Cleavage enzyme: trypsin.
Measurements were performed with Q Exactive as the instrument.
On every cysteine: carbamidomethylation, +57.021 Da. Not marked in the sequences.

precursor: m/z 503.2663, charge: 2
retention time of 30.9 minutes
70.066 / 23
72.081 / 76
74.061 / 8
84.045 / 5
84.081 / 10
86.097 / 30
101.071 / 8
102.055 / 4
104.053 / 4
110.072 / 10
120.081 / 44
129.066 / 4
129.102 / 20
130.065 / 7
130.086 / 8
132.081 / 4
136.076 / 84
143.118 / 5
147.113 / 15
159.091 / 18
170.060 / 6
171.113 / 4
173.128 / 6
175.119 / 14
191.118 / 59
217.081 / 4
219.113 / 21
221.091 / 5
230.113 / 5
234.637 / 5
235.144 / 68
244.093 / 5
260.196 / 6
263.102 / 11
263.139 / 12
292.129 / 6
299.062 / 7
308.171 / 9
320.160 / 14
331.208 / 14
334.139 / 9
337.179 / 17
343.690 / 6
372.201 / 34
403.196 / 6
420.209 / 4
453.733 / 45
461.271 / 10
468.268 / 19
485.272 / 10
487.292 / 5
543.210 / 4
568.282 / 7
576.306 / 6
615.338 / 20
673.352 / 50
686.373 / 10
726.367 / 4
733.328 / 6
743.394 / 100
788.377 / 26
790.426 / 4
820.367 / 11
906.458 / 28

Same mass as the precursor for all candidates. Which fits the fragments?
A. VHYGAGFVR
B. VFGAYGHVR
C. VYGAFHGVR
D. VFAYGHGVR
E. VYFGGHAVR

VYGAFHGVR, candidate C.

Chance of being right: 99%
Peak assignments:
743.394	y7
136.076	imm(Y)
72.081	imm(V)
235.144	a2
453.733	y8²⁺
120.081	imm(F)
372.201	y7²⁺
906.458	y8
615.338	y5
468.268	y4
175.119	y1
331.208	y3
320.160	b3
263.139	b2
110.072	imm(H)
686.373	y6
308.171	y5²⁺
101.071	int(GA-CO)
292.129	int(YGA)
343.690	y6²⁺
234.637	y4²⁺
221.091	int(YG)
129.066	int(GA)
726.367	y7-NH3
Likely interfering peptide: AFDPDSGAVK/2 at m/z 503.74, with y1 147.113, b2 219.113, b3 334.139, y5 461.271, y7 673.352, y8 788.377